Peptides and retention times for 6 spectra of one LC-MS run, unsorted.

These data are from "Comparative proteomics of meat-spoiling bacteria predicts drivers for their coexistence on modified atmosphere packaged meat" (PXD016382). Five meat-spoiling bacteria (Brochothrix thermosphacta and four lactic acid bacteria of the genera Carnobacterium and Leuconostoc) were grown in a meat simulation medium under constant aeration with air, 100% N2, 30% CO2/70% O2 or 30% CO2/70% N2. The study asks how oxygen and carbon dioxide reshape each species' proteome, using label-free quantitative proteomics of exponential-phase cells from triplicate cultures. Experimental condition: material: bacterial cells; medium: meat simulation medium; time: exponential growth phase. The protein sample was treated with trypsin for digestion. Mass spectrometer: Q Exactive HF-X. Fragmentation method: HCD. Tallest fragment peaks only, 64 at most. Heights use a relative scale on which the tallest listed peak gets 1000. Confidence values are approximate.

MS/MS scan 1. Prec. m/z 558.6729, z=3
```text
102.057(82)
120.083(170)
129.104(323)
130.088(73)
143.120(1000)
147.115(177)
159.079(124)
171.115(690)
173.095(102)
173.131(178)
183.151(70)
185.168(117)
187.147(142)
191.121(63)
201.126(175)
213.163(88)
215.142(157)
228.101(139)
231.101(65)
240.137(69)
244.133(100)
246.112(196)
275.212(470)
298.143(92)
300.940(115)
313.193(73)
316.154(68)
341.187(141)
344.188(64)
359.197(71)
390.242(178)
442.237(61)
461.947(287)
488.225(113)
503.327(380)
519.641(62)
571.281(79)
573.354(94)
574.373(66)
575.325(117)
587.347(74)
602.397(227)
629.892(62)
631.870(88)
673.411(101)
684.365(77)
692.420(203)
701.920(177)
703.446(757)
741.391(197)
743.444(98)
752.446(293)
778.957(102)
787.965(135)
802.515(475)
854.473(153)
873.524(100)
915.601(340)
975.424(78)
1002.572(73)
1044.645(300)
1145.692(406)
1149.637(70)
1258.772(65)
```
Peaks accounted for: y1 = 147.115, y2 = 275.212, y3 = 390.242, y4 = 503.327, y5 = 602.397, y6 = 703.446, y7 = 802.515, y8 = 915.601, y9 = 1044.645, y10 = 1145.692, y10++ = 573.354, y11 = 1258.772, y11++ = 629.892, y12++ = 673.411, y13++ = 701.920, y14++ = 752.446, y15++ = 787.965, b2 = 171.115, y1-H2O = 129.104, y1-NH3 = 130.088, y14-H2O++ = 743.444, y15-H2O++ = 778.957, b8-H2O = 741.391, b9-H2O = 854.473, a2 = 143.120, internal TG = 159.079, internal AT = 173.095, internal SL-CO = 173.131, internal LV-CO = 185.168, internal LT-CO = 187.147, internal SL = 201.126, internal LV = 213.163, internal LT = 215.142, internal TGS-H2O = 228.101, internal TE = 231.101, internal DK = 244.133, internal TGS = 246.112, internal LTE = 344.188, internal TGSL = 359.197, immonium E = 102.057
Peptide: VATGSLTELVTVLDKK - 0.90
Retention time: 57.2 min

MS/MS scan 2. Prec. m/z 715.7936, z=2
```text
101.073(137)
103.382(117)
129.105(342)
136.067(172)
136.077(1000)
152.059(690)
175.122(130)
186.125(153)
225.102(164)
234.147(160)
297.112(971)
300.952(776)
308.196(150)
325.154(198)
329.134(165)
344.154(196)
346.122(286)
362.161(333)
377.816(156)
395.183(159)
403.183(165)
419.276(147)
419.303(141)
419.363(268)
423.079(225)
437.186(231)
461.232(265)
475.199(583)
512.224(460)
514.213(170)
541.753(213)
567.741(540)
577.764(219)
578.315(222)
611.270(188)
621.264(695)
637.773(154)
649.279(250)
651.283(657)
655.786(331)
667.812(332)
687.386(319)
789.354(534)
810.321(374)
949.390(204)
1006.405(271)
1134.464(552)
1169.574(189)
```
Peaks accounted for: y2 = 297.112, y7 = 810.321, b2 = 225.102, b3 = 362.161, b4 = 461.232, b5 = 621.264, b7 = 789.354, b7++ = 395.183, b8 = 949.390, b8++ = 475.199, b9 = 1006.405, b10 = 1134.464, b10++ = 567.741, b11++ = 649.279, b3-H2O = 344.154, internal C(cam)PA = 329.134, internal C(cam)GQ = 346.122, internal PAC(cam)GQ = 514.213, immonium Q = 101.073, immonium Y = 136.077
Peptide: SHHVC(cam)PAC(cam)GQYD - 0.99
Retention time: 26.5 min

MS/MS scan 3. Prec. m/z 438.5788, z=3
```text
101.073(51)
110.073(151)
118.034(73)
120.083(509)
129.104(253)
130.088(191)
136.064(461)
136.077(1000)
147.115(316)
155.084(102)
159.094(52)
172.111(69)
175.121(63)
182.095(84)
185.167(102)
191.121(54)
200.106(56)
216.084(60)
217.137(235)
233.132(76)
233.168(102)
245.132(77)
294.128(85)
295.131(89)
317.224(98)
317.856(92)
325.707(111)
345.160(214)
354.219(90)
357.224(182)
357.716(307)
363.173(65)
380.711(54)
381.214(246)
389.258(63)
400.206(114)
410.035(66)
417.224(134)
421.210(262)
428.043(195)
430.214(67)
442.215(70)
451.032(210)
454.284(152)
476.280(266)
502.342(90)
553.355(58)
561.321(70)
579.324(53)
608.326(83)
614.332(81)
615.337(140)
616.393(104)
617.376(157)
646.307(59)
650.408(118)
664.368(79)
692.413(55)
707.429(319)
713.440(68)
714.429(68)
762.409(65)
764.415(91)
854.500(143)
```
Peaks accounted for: y1 = 147.115, y3 = 317.224, y4 = 454.284, y5 = 553.355, y6 = 650.408, y6++ = 325.707, y7 = 707.429, y7++ = 354.219, y8 = 854.500, y9++ = 476.280, y9+++ = 317.856, b2 = 200.106, b3 = 363.173, y1-H2O = 129.104, y1-NH3 = 130.088, b2-H2O = 182.095, b3-H2O = 345.160, b4-H2O = 442.215, b6-H2O = 646.307, a1 = 101.073, a2 = 172.111, internal GP = 155.084, internal PF-CO = 217.137, internal PF = 245.132, immonium H = 110.073, immonium F = 120.083, immonium Y = 136.077
Peptide: QAYPFGPVHGLK - 0.99
Retention time: 42.2 min

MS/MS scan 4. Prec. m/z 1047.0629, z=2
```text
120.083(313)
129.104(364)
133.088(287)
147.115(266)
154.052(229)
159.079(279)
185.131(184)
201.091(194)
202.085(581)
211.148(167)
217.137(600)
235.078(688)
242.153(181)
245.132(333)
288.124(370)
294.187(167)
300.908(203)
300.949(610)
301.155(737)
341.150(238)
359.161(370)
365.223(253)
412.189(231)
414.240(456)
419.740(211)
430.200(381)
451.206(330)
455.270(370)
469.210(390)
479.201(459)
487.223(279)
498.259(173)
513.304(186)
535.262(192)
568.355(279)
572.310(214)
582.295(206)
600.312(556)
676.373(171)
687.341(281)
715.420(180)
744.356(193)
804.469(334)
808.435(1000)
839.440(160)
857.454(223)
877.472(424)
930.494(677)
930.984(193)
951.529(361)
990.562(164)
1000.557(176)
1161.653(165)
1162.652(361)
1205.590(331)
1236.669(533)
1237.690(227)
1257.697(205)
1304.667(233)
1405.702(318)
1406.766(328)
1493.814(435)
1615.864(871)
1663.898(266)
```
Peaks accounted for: y7 = 676.373, y8 = 804.469, y9 = 951.529, y12 = 1236.669, y14 = 1406.766, y15 = 1493.814, y17 = 1663.898, b2 = 159.079, b3 = 288.124, b4 = 359.161, b5 = 430.200, b6 = 487.223, b7 = 600.312, b8 = 687.341, b9 = 744.356, b10 = 857.454, y11-H2O = 1161.653, b4-H2O = 341.150, b5-H2O = 412.189, b6-H2O = 469.210, b7-H2O = 582.295, b10-H2O = 839.440, a7 = 572.310, internal AGL = 242.153, immonium F = 120.083
Peptide: SAEAAGLSGLGDIFKGPTAIAF - 0.99
Retention time: 66.8 min

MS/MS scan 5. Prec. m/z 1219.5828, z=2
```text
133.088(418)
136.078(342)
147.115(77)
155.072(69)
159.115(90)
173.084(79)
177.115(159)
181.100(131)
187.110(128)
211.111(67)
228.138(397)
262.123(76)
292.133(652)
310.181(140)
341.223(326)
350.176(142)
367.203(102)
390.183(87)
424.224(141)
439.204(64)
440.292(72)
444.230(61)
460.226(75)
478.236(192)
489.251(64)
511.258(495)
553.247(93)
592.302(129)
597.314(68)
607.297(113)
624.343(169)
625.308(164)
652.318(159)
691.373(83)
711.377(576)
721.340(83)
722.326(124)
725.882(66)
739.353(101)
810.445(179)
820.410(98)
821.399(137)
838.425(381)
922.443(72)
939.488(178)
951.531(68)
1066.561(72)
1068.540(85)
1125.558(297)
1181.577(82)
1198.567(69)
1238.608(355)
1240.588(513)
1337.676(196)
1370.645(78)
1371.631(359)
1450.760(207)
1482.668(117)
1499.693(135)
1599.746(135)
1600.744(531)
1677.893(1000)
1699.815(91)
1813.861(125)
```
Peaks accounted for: y1 = 147.115, y2 = 310.181, y3 = 424.224, y4 = 511.258, y5 = 624.343, y6 = 711.377, y7 = 810.445, y8 = 939.488, y9 = 1068.540, y10 = 1125.558, y11 = 1240.588, y12 = 1371.631, y13 = 1499.693, y14 = 1600.744, y15 = 1699.815, y16 = 1813.861, b2 = 187.110, b3 = 350.176, b4 = 478.236, b5 = 625.308, b6 = 739.353, b7 = 838.425, b10 = 1198.567, y13-NH3 = 1482.668, b4-H2O = 460.226, b5-H2O = 607.297, b6-H2O = 721.340, b6-NH3 = 722.326, b7-H2O = 820.410, b7-NH3 = 821.399, b8-NH3 = 922.443, a2 = 159.115, a5 = 597.314, internal FN = 262.123, internal YQ = 292.133, internal QFN = 390.183, internal YQF = 439.204, internal QFNV = 489.251, internal YQFN = 553.247, immonium Y = 136.078
Peptide: SVYQFNVTQMN(deam)GEEVSLSNYK - 0.99
Retention time: 53.6 min

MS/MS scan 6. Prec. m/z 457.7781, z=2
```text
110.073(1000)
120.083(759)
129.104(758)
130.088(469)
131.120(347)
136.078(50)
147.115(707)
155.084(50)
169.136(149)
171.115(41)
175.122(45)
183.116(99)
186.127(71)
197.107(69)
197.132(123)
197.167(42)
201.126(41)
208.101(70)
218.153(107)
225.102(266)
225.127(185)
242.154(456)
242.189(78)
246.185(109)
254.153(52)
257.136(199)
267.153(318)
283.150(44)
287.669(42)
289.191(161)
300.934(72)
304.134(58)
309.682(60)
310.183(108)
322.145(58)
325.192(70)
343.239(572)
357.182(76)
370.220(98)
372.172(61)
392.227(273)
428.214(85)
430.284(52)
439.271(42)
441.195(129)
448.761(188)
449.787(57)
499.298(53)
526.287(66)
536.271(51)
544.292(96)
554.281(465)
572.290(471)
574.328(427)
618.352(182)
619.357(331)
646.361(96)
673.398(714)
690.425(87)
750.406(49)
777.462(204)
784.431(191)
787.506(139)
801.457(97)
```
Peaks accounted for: y1 = 147.115, y2 = 218.153, y3 = 289.191, y6 = 574.328, y6++ = 287.669, y7 = 673.398, y8 = 801.457, b2 = 242.154, y1-H2O = 129.104, y1-NH3 = 130.088, y2-NH3 = 201.126, y8-NH3 = 784.431, b2-NH3 = 225.127, internal N(deam)GLA = 357.182
Peptide: IQVN(deam)GLAAK - 0.95
Retention time: 36.8 min